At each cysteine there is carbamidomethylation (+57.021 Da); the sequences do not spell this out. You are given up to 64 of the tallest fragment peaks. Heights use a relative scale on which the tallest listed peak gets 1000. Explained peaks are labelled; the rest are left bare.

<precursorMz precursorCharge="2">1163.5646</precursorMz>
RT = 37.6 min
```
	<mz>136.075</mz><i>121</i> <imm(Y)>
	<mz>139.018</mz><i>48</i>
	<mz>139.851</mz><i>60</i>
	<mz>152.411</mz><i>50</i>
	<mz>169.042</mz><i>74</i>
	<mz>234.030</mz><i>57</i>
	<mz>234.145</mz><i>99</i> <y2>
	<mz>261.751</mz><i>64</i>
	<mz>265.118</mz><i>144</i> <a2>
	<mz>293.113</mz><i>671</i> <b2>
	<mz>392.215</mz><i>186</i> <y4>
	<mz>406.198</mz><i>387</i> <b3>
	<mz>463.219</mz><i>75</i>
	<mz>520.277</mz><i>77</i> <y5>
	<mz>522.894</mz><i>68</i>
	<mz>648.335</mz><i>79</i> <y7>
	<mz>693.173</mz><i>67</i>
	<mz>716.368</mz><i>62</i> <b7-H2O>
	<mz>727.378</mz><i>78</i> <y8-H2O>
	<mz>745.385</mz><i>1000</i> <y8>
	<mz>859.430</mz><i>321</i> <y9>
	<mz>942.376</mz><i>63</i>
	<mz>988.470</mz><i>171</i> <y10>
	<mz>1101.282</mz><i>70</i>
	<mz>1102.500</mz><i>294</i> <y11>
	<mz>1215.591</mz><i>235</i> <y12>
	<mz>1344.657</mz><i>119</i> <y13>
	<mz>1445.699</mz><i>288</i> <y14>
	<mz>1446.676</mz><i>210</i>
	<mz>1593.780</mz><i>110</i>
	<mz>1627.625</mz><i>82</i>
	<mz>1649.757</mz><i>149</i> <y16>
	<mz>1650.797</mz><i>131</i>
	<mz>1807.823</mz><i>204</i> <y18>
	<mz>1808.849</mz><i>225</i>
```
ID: YELLGTGFTELNENPGAQSASK
Posterior probability: 99%
Elemental formula: C101H156N26O37 | Calculated monoisotopic mass: 2325.1125 Da | Intensity explained: 76% | Neutral mass: 2325.115 Da | Stretches of unproven order: Y1-E2, G5-T6, G7-F8, G16-A17, S19-A20, S21-K22

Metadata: Protease used: trypsin. Instrument: Q Exactive HF, HCD.